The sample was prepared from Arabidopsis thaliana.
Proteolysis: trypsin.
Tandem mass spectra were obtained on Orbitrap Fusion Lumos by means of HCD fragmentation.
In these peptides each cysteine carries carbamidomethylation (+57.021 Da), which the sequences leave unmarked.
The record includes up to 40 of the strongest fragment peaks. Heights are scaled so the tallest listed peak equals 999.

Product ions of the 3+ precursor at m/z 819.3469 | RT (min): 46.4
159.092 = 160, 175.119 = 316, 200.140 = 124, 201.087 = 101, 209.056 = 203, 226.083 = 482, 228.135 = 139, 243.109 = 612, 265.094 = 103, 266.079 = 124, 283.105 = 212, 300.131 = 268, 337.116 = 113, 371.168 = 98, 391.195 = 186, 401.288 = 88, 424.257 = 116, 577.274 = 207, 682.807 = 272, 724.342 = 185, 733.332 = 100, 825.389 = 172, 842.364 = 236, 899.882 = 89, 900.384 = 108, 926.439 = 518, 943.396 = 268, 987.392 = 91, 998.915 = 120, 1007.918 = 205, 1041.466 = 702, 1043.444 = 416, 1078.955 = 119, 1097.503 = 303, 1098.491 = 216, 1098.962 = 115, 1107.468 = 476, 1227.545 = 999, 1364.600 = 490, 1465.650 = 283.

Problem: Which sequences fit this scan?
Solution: NQGAAESDSMTHWDTTFWSER (prob. 99%)

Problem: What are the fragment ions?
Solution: 175.119: y1 +R, 391.195: y3 +SE, 577.274: y4 +W, 724.342: y5 +F, 825.389: y6 +T, 926.439: y7 +T, 1041.466: y8 +D, 1227.545: y9 +W, 1364.600: y10 +H, 682.807: y10^2, 1465.650: y11 +T, 733.332: y11^2, 842.364: y13^2 +SM, 899.882: y14^2 +D, 943.396: y15^2 +S, 1007.918: y16^2 +E, 1043.444: y17^2 +A, 1078.955: y18^2 +A, 1107.468: y19^2 +G, 243.109: b2 +NQ, 300.131: b3 +G, 371.168: b4 +A, 998.915: y16-18^2, 1098.962: y19-17^2, 226.083: b2-17, 283.105: b3-17, 201.087: internal-AE, 159.092: immonium W, 900.384: y14^2 M+1

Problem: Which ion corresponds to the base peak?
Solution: The peak at m/z 1227.545 belongs to y9, i.e. the last 9 residues (WDTTFWSER), charge 1+.